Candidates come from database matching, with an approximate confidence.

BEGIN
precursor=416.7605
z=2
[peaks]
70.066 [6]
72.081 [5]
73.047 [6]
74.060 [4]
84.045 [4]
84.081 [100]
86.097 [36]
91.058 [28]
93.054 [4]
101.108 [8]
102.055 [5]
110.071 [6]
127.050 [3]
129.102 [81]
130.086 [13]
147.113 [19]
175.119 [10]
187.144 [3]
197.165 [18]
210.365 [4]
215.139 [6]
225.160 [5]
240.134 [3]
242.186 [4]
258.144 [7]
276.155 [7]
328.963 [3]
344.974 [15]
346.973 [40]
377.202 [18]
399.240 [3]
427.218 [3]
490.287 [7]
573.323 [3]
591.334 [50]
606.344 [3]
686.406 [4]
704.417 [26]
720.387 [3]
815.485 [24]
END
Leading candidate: KITLTEK, probability 99%
Elemental formula: C37H69N9O12
Theoretical neutral mass: 831.5066 Da
Precursor mass error: -0.1 ppm
Bond coverage: 6 of 6
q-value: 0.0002
Source protein: Protein translocase subunit SecY (secY, A0A060HJD1)
Location: 31-37
Protein's organism: Nitrososphaera viennensis
Order not fixed by the main ion series: none
Annotation: 147.113 y_1 | 276.155 y_2 | 377.202 y_3 | 490.287 y_4 | 591.334 y_5 | 704.417 y_6 | 242.186 b_2 | 686.406 b_6 | 129.102 y_1-H2O | 130.086 y_1-NH3 | 258.144 y_2-H2O | 573.323 y_5-H2O | 225.160 b_2-NH3 | 101.108 a_1 | 74.060 immonium T | 84.045 immonium E-H2O | 84.081 immonium K-NH3 | 86.097 immonium L/I | 102.055 immonium E

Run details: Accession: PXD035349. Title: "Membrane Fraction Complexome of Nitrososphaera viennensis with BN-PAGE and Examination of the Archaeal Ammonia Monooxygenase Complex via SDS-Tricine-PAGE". The sample material stems from Nitrososphaera viennensis EN76. Protein digestion was performed with trypsin. Acquisition was done on Q Exactive HF. These are deconvoluted peaks, so an ion of higher charge, the precursor included, can appear at its 1+ m/z.